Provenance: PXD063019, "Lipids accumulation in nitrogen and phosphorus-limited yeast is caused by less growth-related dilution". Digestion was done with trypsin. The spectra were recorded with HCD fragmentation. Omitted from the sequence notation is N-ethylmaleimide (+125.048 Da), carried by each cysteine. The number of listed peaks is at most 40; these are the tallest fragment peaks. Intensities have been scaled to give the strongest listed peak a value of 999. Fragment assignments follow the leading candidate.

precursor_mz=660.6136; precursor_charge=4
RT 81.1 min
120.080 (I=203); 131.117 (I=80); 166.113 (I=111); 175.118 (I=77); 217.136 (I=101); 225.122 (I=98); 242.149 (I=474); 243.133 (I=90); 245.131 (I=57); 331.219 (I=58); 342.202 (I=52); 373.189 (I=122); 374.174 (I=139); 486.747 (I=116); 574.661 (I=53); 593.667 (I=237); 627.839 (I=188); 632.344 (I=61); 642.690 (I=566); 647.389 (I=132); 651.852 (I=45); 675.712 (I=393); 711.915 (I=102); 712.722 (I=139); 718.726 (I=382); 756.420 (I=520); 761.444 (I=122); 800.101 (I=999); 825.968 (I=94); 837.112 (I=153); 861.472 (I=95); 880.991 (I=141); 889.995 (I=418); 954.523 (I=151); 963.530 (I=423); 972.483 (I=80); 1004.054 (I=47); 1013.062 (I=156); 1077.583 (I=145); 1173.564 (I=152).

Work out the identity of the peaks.
175.118  y1 +R
331.219  y2 +R
166.113  y2^2
647.389  y11^2
711.915  y12^2 +E
761.444  y13^2 +V
825.968  y14^2 +E
574.661  y15^3 +A
889.995  y16^2 +G
593.667  y16^3
963.530  y17^2 +F
642.690  y17^3
1013.062  y18^2 +V
675.712  y18^3
1077.583  y19^2 +E
718.726  y19^3
756.420  y20^3 +L
800.101  y21^3 +M
632.344  y22^4 +Q
242.149  b2 +IQ
373.189  b3 +M
880.991  y16-18^2
954.523  y17-18^2
1004.054  y18-18^2
225.122  b2-17
972.483  b9-17
217.136  internal ML-28
243.133  internal LE
245.131  internal ML
342.202  internal LEV
374.174  internal MLE
120.080  Imm-F

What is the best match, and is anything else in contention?
#1 IQMLEVFGAEVEPVRPVSIVDRR (0.99)